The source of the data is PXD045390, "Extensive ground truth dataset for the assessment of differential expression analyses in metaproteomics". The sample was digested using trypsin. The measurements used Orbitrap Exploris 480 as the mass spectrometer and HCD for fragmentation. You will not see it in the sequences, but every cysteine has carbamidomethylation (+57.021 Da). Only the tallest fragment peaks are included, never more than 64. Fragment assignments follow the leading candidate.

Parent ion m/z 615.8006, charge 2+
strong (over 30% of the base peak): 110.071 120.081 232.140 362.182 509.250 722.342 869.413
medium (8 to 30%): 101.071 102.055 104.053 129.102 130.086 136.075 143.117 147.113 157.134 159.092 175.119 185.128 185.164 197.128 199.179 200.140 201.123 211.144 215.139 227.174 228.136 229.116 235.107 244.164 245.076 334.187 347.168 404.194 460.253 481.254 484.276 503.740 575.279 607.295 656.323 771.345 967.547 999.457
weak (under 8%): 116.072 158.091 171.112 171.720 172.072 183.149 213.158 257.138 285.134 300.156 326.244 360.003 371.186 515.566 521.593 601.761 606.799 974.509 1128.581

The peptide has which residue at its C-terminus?
Arginine [R].

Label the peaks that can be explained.
m/z 175.119: y1 +R
m/z 232.140: y2 +G
m/z 347.168: y3 +D
m/z 460.253: y4 +I
m/z 575.279: y5 +D
m/z 722.342: y6 +F
m/z 869.413: y7 +F
m/z 503.740: y8++ +H
m/z 362.182: b3 +[Gln->pyro-Glu]-QIH
m/z 509.250: b4 +F
m/z 656.323: b5 +F
m/z 771.345: b6 +D
m/z 999.457: b8 +ID
m/z 158.091: y1-NH3
m/z 197.128: a2
m/z 334.187: a3
m/z 481.254: a4
m/z 606.799: p-H2O++
m/z 201.123: internal DI-CO
m/z 229.116: internal DI
m/z 257.138: internal HF-CO
m/z 285.134: internal HF
m/z 101.071: imm(Q)
m/z 110.071: imm(H)
m/z 120.081: imm(F)
m/z 607.295: p-H2O++ iso1

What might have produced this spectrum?
[Gln->pyro-Glu]-QIHFFDIDGR (99%)

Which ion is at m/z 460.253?
The peak at m/z 460.253 belongs to y4, i.e. the last 4 residues (IDGR), charge 1+.

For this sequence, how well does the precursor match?
That is an error of +3.0 ppm, since the calculated m/z is 615.7987.